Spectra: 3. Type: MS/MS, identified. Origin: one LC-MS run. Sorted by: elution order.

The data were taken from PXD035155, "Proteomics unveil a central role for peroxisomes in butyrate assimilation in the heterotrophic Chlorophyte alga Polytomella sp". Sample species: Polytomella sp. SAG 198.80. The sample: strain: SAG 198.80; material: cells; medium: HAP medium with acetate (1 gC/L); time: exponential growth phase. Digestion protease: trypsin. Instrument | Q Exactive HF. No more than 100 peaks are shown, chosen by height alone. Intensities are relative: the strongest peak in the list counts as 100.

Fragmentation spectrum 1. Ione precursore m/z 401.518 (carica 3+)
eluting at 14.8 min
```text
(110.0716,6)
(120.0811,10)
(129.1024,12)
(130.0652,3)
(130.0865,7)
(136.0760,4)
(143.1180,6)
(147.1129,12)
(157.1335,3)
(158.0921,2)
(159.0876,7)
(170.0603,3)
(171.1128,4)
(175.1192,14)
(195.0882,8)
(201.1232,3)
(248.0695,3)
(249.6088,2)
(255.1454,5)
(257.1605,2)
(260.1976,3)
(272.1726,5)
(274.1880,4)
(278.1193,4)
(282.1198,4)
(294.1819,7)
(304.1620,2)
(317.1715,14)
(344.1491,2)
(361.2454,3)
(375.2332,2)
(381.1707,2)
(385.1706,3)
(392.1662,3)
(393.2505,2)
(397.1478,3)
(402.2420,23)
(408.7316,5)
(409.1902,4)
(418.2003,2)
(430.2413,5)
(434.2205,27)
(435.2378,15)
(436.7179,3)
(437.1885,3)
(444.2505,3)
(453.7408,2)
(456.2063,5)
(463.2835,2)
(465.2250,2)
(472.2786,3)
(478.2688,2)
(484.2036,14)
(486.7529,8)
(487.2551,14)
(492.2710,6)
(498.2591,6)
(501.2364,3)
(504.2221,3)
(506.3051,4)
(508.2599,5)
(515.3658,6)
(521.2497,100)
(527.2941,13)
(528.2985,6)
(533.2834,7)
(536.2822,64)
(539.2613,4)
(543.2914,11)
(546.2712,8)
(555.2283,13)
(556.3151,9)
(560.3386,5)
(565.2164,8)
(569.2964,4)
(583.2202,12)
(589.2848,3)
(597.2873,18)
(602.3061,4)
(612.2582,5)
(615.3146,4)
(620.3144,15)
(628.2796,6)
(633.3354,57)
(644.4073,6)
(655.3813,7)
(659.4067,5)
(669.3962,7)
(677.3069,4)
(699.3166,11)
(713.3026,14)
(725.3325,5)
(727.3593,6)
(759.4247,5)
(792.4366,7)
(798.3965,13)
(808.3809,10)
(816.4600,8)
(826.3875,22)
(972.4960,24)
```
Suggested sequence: GHSN[Deamidated]WVSC[Carbamidomethyl]VR
Conf.: 99%
Matched peaks: 110.0716 = imm(H); 158.0921 = y1-NH3; 175.1192 = y1; 195.0882 = b2; 257.1605 = y2-NH3; 274.1880 = y2; 282.1198 = b3; 385.1706 = b7^2; 397.1478 = b4; 434.2205 = y3; 504.2221 = y4-NH3; 521.2497 = y4; 555.2283 = a5; 565.2164 = b5-H2O; 583.2202 = b5; 602.3061 = y5-H2O; 620.3144 = y5

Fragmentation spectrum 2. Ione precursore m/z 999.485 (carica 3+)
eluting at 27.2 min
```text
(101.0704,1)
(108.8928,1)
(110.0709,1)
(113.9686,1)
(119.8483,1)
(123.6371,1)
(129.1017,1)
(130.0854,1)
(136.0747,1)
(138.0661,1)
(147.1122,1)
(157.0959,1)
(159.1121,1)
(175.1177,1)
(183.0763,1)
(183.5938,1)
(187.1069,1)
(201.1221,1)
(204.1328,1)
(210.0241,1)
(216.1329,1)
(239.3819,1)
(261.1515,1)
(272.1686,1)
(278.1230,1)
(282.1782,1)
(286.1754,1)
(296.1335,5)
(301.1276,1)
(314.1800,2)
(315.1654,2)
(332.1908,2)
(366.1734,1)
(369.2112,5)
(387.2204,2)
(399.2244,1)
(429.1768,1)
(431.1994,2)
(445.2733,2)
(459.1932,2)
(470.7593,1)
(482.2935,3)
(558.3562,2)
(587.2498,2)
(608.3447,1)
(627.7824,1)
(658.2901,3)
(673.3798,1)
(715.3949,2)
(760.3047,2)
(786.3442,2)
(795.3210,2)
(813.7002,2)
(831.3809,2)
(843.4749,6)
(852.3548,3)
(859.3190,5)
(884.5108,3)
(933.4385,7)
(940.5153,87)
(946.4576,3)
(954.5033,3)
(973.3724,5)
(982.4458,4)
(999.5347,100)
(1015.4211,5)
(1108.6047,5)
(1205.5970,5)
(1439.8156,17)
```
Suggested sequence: SAHYQAQNDATGESKDLAHQGLDLIQGK selected as M+1
Conf.: 85%
Matched peaks: 101.0704 = imm(Q); 110.0709 = imm(H); 129.1017 = y1-H2O; 130.0854 = y1-NH3; 136.0747 = imm(Y); 147.1122 = y1; 187.1069 = y2-NH3; 204.1328 = y2; 278.1230 = b3-H2O; 296.1335 = b3; 314.1800 = y3-H2O; 315.1654 = y3-NH3; 332.1908 = y3; 431.1994 = a4; 445.2733 = y4; 459.1932 = b4; 558.3562 = y5; 587.2498 = b5; 658.2901 = b6; 673.3798 = y6; 786.3442 = b7; 843.4749 = y8; 852.3548 = b16^2; 946.4576 = y26^3; 954.5033 = y9-NH3; 1015.4211 = b9; 1108.6047 = y10

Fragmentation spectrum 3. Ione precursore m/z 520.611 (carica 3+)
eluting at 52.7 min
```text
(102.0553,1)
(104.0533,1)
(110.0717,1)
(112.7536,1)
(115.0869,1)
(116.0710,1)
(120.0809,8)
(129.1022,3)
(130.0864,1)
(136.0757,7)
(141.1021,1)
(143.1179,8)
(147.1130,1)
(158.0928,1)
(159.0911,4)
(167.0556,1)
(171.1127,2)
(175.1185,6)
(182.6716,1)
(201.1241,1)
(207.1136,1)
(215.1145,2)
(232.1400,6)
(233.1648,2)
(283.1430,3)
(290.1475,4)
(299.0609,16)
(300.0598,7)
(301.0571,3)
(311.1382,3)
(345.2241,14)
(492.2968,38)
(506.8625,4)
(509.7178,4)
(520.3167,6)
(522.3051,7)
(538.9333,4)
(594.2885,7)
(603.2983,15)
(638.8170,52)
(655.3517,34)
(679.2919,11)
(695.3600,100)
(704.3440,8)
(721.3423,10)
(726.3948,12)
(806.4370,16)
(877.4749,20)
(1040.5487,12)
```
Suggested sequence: GIIANETLAYFIGR and a sodium ion in place of a proton (+21.982 Da), position not fixed by the fragments
Conf.: 90%
Matched peaks: 120.0809 = imm(F); 136.0757 = imm(Y); 143.1179 = a2; 158.0928 = y1-NH3; 171.1127 = b2; 175.1185 = y1; 215.1145 = y2-NH3; 232.1400 = y2; 283.1430 = internal-YF-CO; 311.1382 = internal-YF; 345.2241 = y3; 492.2968 = y4; 594.2885 = y10-H2O^2; 603.2983 = y10^2; 638.8170 = y11^2; 655.3517 = y5; 695.3600 = y12^2; 721.3423 = b7; 726.3948 = y6